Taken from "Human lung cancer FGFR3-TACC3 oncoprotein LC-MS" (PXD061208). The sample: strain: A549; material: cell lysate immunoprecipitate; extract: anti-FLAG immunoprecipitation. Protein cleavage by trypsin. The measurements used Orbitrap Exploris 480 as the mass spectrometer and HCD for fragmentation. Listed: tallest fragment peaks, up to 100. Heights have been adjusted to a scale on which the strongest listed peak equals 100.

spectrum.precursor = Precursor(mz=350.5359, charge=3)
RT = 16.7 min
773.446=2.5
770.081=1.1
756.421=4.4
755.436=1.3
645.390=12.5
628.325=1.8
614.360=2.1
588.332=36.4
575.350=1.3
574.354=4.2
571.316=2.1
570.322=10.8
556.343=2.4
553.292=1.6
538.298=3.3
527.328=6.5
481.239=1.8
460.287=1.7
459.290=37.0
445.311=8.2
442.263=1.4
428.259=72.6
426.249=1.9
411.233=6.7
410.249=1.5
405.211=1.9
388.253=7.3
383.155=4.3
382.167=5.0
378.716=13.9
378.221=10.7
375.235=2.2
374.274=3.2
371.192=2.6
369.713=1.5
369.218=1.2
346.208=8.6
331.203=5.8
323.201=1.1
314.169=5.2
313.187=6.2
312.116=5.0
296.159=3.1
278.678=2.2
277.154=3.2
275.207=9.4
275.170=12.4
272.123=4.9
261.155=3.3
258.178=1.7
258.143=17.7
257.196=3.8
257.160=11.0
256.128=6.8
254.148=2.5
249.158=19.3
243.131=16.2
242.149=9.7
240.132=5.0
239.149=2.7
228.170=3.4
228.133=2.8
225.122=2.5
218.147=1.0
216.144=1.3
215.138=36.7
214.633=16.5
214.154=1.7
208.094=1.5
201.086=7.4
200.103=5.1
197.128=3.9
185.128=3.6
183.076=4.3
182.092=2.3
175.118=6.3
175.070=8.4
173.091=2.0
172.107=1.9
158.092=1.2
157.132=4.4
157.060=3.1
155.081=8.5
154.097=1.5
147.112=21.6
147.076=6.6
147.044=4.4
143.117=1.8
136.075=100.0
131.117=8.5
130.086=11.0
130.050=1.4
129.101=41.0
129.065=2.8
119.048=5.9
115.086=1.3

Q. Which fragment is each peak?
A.
  147.11 y1
  275.21 y2
  374.27 y3
  445.31 y4
  574.35 y5
  645.39 y6
  323.20 y6²⁺
  773.45 y7
  277.15 b2
  405.21 b3
  129.10 y1-H2O
  130.09 y1-NH3
  257.20 y2-H2O
  258.18 y2-NH3
  556.34 y5-H2O
  278.68 y5-H2O²⁺
  755.44 y7-H2O
  756.42 y7-NH3
  378.22 y7-H2O²⁺
  378.72 y7-NH3²⁺
  249.16 a2
  272.12 internal AEA
  313.19 internal LQA
  371.19 internal AEAV
  136.08 imm Y

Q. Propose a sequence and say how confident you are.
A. YLQAEAVKK
Estimated confidence: 0.99
Close rivals: nothing close

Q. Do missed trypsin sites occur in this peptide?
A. 1 altogether: after K8.